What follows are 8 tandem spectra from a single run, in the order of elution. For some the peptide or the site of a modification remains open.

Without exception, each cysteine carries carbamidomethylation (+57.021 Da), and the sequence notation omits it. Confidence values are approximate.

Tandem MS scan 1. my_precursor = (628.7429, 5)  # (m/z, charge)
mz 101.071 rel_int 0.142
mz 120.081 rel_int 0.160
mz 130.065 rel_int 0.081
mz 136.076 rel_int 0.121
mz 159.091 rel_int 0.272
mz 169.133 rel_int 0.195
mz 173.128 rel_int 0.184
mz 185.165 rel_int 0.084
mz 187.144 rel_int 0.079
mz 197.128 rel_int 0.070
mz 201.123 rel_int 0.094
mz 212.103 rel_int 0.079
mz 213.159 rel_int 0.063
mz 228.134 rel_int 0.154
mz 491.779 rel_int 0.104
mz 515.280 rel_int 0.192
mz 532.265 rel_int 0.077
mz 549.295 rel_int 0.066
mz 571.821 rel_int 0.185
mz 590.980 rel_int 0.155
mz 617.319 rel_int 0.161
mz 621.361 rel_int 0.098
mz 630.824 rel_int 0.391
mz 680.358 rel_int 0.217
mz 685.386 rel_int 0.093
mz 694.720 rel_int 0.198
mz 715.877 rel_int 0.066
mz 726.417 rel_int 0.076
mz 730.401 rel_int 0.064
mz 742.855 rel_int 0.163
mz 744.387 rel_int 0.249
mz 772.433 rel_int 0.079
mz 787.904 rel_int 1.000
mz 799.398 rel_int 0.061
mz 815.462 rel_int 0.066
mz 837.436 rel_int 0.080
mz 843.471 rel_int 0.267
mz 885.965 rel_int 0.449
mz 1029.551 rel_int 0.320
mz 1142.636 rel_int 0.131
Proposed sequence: LIRPEYAWIVQPVSGAVYDRPGASPKRN
Confidence in the match: very high
Theoretical neutral mass: 3138.6727 Da; Error: +1.7 ppm; Bonds covered: 14 of 27; Observed mass: 3138.678 Da; Residues whose order the peaks leave open: L1-Y6, R20-N28
Fragment matches:
787.904 y15^2
885.965 y17^2
630.824 y11^2
1029.551 b8
159.091 imm W
843.471 b7
744.387 y14^2
680.358 y12^2
169.133 int(PV-28)
515.280 b8^2
571.821 b9^2
590.980 y17^3
228.134 int(VQ)
101.071 imm Q
1142.636 b9
136.076 imm Y
491.779 y9^2
621.361 b10^2
685.386 b11^2
185.165 int(IV-28)
837.436 y16^2
772.433 b6
197.128 int(PV)
549.295 y10^2
715.877 y13^2
213.159 int(IV)

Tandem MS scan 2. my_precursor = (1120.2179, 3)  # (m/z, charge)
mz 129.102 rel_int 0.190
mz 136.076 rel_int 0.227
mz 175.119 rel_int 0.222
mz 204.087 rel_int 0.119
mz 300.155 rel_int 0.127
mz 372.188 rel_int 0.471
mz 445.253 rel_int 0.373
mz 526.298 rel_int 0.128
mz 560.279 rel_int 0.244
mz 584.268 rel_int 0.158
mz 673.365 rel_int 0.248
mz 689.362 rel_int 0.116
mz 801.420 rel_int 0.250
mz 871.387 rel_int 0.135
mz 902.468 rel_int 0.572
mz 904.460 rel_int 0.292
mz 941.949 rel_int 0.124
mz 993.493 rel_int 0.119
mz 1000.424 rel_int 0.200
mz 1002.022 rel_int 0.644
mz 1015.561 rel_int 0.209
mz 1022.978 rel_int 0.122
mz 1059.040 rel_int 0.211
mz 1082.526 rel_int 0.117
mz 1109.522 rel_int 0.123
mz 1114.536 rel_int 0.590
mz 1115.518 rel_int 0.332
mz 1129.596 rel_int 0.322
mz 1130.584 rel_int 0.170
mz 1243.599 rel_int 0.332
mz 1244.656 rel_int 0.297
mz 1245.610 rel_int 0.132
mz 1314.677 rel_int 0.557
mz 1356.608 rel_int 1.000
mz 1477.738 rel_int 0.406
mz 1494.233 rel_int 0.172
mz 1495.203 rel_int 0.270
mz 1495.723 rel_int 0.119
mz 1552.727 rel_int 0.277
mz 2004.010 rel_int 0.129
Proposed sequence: KQDPDTWENELPVSKYAN[Deamidated]NLTQLDNGVRI
Confidence in the match: low
Alternative assignments: KQDPDTWENELPVSKYANN[Deamidated]LTQLDNGVRI (very low); KQDPDTWENELPVSKYANNLTQ[Deamidated]LDNGVRI (very low)
Observed mass: 3357.632 Da
Fragment matches (first sequence):
1356.608 b11
1002.022 y18^2
1114.536 precursor-17^3
372.188 b3
1244.656 y22^2
1552.727 b13
673.365 y6
136.076 imm Y
1015.561 y9
1000.424 b8
1494.233 y26^2
584.268 b5
871.387 b7

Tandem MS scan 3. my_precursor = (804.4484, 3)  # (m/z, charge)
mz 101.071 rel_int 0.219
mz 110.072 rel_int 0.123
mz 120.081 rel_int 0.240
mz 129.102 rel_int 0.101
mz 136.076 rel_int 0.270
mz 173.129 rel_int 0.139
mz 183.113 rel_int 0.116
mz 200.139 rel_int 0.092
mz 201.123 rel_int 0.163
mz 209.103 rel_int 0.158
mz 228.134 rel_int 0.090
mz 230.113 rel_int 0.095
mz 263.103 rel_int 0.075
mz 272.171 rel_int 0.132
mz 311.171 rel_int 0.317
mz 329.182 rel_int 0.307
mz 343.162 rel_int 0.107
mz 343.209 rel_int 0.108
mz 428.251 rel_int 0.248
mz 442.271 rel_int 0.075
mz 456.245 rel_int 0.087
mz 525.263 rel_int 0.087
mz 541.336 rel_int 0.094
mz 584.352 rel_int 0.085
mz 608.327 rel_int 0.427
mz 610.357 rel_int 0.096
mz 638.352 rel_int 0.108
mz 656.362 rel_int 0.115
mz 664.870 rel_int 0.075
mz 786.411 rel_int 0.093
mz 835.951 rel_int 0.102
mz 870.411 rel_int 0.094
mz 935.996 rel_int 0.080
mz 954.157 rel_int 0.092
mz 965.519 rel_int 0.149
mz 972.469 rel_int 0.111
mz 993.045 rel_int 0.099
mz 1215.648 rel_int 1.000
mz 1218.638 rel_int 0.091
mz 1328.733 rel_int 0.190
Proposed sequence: VTQVLSLGADVLPEYKLQAPRI picked at isotope +1
Confidence in the match: very low
Alternative assignments: VTQVLSLGADVLPEYKLQ[Deamidated]APRI (very low)
Observed mass: 2410.323 Da (M+1 peak)
Fragment matches (first sequence):
311.171 b3-18
329.182 b3
136.076 imm Y
428.251 b4
101.071 imm Q
201.123 b2
173.129 a2
183.113 b2-18
343.162 int(GADV)
610.357 b6-18
541.336 b5
584.352 y5

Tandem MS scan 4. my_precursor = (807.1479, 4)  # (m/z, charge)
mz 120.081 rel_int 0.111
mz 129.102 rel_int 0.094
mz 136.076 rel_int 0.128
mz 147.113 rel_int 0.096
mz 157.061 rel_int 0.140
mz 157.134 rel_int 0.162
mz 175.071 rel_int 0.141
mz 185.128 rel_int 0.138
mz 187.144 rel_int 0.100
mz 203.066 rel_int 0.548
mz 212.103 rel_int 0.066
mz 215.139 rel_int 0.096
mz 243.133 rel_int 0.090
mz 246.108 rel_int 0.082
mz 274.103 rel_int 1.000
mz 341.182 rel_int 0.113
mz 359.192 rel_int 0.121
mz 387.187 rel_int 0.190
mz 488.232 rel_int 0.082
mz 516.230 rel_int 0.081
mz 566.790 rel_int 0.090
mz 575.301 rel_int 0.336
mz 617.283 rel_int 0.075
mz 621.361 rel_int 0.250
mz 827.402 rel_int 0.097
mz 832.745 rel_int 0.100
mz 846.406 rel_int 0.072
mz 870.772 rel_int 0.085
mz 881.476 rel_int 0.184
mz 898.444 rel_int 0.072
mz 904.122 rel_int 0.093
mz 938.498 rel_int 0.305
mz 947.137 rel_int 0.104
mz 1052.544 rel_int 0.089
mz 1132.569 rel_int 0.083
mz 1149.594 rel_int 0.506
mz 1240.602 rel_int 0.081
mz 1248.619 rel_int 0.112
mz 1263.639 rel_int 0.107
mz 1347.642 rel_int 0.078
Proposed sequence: SDALETLGFLNHYQMKNPN[Deamidated]GPYPYTLKL
Confidence in the match: moderate
Alternative assignments: SDALETLGFLN[Deamidated]HYQMKNPNGPYPYTLKL (very low); SDALETLGFLNHYQMKN[Deamidated]PNGPYPYTLKL (very low)
Observed mass: 3224.562 Da
Fragment matches (first sequence):
274.103 b3
203.066 b2
1149.594 y10-17
575.301 y10-17^2
387.187 b4
157.134 int(AL-28)
175.071 a2
185.128 int(AL)
136.076 imm Y
359.192 a4
1248.619 y21^2
120.081 imm F
947.137 y24^3
187.144 y3^2
832.745 y21^3
215.139 int(TL)
904.122 y23^3
243.133 int(LE)
246.108 a3
488.232 a5
516.230 b5
617.283 b6
212.103 int(NP)

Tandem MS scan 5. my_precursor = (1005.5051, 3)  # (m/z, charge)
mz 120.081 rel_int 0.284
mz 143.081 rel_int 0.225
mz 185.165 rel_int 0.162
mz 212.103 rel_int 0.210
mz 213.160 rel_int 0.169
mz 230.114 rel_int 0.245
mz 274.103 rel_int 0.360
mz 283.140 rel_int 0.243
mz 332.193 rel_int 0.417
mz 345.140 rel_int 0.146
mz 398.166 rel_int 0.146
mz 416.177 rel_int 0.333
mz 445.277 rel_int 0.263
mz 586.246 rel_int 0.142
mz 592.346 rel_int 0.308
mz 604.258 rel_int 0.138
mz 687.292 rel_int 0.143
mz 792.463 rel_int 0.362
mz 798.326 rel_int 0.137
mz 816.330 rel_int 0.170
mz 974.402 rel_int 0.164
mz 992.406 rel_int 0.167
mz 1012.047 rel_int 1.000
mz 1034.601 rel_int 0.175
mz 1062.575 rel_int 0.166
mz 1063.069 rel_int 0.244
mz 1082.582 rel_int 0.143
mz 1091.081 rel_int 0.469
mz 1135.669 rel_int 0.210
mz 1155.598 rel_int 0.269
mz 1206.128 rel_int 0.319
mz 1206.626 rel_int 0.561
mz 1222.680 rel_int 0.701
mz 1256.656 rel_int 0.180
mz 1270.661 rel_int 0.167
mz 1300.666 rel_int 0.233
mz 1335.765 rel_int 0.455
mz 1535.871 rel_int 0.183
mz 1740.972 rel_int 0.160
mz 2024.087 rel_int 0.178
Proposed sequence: AASADSTTEGTPADGFTVLSTKSLFLGQ[Deamidated]KL
Confidence in the match: high
Theoretical neutral mass: 3013.5132 Da; Error: -6.5 ppm; Bonds covered: 14 of 29; Observed mass: 3013.493 Da; Residues whose order the peaks leave open: A4-D5, P12-F16, T17-V18, K22-L30
Fragment matches:
1012.047 y19^2
1222.680 y11
1206.626 y23^2 isotope
1091.081 y21^2
1335.765 y12
274.103 int(SAD)
416.177 b5
1206.128 y23^2
120.081 imm F
1155.598 y22^2
230.114 b3
1063.069 y20^2 isotope
283.140 b4-18
143.081 b2
1135.669 y10
212.103 b3-18
1535.871 y14
1256.656 y24^2
1034.601 y9
816.330 b9-18
213.160 int(VL)
992.406 b11
1062.575 y20^2
974.402 b11-18
185.165 int(VL-28)
398.166 b5-18
345.140 int(ASAD)
1082.582 y21-17^2
687.292 b8-18
586.246 b7-18
604.258 b7

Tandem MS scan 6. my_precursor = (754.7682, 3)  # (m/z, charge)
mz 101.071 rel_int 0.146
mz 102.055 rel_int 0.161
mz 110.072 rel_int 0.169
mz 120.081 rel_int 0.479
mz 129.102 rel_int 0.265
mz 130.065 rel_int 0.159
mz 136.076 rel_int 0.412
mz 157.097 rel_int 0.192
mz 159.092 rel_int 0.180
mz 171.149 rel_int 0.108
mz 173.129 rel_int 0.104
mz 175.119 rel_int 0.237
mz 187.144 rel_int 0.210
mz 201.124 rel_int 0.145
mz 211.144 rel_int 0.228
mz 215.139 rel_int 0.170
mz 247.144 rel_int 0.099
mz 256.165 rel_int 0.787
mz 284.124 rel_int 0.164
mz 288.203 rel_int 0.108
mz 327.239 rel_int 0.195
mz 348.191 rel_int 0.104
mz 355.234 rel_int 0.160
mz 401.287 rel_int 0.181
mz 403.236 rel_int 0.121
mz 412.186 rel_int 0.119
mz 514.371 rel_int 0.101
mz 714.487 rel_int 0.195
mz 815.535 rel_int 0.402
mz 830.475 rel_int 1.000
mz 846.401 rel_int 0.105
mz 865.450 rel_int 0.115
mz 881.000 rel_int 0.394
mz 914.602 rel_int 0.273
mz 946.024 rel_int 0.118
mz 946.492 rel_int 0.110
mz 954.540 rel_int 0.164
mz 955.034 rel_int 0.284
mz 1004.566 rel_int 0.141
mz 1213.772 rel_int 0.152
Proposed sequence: VGVVFTPADYGKVTSLILIRN
Confidence in the match: high
Theoretical neutral mass: 2261.2784 Da; Error: +2.0 ppm; Bonds covered: 6 of 20; Observed mass: 2261.283 Da; Residues whose order the peaks leave open: V1-G2, P7-Y10, G11-N21
Fragment matches:
830.475 y15^2
256.165 b3
120.081 imm F
136.076 imm Y
881.000 y16^2
955.034 y17^2 isotope
129.102 a2
327.239 a4
157.097 b2
954.540 y17^2
284.124 int(PAD)
355.234 b4
1213.772 y11
201.124 int(VT)
403.236 int(GVVF)
946.024 y17-17^2
173.129 int(VT-28)
348.191 int(VFT)
247.144 int(VF)

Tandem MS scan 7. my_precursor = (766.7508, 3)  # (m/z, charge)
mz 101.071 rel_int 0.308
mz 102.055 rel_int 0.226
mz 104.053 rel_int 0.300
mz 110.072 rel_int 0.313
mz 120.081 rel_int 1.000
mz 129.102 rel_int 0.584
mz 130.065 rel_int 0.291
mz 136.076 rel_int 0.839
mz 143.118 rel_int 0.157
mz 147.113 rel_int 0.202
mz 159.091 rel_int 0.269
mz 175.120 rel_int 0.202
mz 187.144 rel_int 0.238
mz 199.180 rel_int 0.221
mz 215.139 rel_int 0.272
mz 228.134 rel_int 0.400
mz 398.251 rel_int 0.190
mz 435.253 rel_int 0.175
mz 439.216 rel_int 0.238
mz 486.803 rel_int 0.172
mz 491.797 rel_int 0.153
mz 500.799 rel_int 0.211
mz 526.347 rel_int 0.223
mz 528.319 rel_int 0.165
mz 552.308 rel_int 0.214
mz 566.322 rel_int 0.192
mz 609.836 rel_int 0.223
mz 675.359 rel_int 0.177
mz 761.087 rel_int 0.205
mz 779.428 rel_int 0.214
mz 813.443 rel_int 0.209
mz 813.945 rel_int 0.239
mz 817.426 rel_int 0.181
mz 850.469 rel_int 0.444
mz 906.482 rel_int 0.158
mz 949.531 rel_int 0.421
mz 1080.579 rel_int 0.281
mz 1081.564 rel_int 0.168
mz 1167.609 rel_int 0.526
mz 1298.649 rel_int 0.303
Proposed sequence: RQIKPYTLMSMVANLLYEK
Confidence in the match: very high
Theoretical neutral mass: 2297.2276 Da; Error: +1.3 ppm; Bonds covered: 12 of 18; Observed mass: 2297.231 Da; Residues whose order the peaks leave open: R1-I3, P5-L8, Y17-E18
Fragment matches:
136.076 imm Y
129.102 y1-18
1167.609 y10
850.469 y7
949.531 y8
228.134 int(NL)
101.071 imm Q
1298.649 y11
104.053 imm M
1080.579 y9
215.139 int(TL)
439.216 y3
187.144 int(TL-28)
102.055 imm E
526.347 b4
609.836 b10^2
552.308 y4
779.428 y6
500.799 b8^2
761.087 precursor-17^3
147.113 y1
566.322 b9^2
398.251 b3
817.426 b14^2
675.359 b11^2
435.253 b7-18^2
491.797 b8-18^2

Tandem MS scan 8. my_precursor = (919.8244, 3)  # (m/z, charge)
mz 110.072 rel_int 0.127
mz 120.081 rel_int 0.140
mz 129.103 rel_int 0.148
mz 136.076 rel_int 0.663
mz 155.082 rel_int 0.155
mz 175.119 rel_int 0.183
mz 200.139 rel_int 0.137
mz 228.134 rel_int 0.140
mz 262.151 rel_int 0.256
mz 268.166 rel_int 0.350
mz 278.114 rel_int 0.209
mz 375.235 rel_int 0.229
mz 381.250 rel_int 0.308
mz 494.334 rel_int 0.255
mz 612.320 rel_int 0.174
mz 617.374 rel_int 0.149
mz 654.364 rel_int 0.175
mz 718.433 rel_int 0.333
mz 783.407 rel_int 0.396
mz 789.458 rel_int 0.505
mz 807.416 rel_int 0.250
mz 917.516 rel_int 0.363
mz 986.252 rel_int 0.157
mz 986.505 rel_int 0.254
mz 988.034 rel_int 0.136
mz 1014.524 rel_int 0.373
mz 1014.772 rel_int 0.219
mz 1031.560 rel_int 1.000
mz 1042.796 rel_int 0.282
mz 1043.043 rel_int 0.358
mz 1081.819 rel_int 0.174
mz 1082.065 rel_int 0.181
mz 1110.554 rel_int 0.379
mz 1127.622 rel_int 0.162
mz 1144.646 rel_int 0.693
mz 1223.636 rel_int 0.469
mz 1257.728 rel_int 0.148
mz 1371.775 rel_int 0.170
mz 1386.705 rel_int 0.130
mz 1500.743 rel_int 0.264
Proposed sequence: PGLLLCEPTELYNILN[Deamidated]QATKLSRL
Confidence in the match: low
Alternative assignments: PGLLLCEPTELYNILNQ[Deamidated]ATKLSRL (very low)
Observed mass: 2756.451 Da
Fragment matches (first sequence):
136.076 imm Y
1223.636 b11
783.407 b7
1110.554 b10
268.166 b3
381.250 b4
1500.743 b13
494.334 b5
375.235 y3
278.114 int(YN)
654.364 b6
155.082 b2
228.134 int(NI)
200.139 int(NI-28)
1386.705 b12

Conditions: The material is from Homo sapiens. Peptides were fragmented with HCD.